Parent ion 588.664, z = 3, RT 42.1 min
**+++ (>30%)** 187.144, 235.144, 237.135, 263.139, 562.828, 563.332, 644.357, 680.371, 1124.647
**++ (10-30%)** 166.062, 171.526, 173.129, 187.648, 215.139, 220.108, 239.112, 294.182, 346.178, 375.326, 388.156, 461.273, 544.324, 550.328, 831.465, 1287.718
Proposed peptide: YVTIYPEQIIHLFK, probability 0.90
Modified residues: none
Formula: C87H130N18O21
Matched intensity: 63%
Cleavages seen: 5 of 13
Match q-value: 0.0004
Neutral mass: 1762.970 Da
Fragment ions:
internal TI-CO 187.14
internal TI 215.14
a2 235.14
b2 263.14
y2 294.18
b3-H2O 346.18
y4 544.32
y9^2 562.83
y9^2 13C 563.33
y10^2 644.36
y9 1124.65
y10 1287.72

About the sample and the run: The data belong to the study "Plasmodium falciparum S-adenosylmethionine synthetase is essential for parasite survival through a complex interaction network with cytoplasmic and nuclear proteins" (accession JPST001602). Digestion protease: trypsin. Fragmentation was done with HCD.